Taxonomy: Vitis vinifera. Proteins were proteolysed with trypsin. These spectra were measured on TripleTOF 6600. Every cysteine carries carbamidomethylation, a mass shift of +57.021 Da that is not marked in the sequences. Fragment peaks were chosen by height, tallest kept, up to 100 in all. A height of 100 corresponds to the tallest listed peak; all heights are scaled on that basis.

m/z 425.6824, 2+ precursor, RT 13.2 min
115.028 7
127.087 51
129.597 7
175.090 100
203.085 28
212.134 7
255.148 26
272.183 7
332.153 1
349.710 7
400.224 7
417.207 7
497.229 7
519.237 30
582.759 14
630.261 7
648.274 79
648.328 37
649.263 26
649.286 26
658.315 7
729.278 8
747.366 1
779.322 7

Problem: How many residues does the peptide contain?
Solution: 7 residues long.

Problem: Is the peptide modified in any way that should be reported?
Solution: Negative.

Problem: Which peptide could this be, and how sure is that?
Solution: AMESCPR
Assignment confidence: 99%

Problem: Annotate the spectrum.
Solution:
* 175.090 = a2
* 648.274 = y5
* 519.237 = y4
* 203.085 = b2
* 255.148 = y2-NH3
* 649.286 = y5 isotope
* 630.261 = y5-H2O
* 779.322 = y6